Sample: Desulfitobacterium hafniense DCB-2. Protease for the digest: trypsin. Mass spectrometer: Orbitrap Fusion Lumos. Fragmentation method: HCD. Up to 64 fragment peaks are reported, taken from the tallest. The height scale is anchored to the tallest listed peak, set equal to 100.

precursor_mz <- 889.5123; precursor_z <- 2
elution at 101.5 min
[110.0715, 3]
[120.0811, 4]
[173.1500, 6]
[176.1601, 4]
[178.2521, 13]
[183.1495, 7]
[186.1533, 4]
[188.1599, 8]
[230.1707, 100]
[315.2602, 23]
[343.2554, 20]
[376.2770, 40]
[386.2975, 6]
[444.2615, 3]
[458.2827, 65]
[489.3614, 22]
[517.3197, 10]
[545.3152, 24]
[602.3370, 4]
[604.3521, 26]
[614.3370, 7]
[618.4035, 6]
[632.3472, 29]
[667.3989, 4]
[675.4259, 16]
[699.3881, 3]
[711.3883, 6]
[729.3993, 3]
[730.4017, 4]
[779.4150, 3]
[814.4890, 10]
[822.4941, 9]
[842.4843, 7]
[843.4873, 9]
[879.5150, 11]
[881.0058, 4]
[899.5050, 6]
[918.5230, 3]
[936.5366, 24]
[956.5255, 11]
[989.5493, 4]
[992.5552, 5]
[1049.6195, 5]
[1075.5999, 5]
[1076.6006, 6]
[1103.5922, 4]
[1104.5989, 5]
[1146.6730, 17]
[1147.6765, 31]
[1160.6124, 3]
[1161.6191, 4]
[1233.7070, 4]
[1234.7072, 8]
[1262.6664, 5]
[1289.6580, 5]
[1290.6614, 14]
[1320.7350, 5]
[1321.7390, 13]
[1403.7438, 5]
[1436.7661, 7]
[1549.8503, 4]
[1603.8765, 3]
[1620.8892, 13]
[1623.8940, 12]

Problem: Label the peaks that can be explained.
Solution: 120.0811 imm. F | 230.1707 intact tag | 315.2602 a1 | 343.2554 b1 | 376.2770 y1 | 458.2827 b2 | 489.3614 y2 | 517.3197 a3 | 545.3152 b3 | 604.3521 a4 | 614.3370 b4-H2O | 618.4035 y3 | 632.3472 b4 | 675.4259 y4 | 711.3883 b5-H2O | 729.3993 b5 | 814.4890 a6 | 822.4941 y5 | 842.4843 b6 | 879.5150 y6 | 899.5050 b7 | 918.5230 y7-H2O | 936.5366 y7 | 956.5255 b8 | 1049.6195 y8 | 1075.5999 a9 | 1076.6006 a9+i | 1103.5922 b9 | 1146.6730 y9 | 1160.6124 b10 | 1161.6191 b10+i | 1233.7070 y10 | 1289.6580 b11 | 1320.7350 y11

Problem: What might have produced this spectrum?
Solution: [TMT6plex]-LDSSPIGGFGELK[TMT6plex], probability 0.99

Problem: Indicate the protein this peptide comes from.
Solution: Metallophosphoesterase (Dhaf_3376, B8G2P4), residues 268 to 280.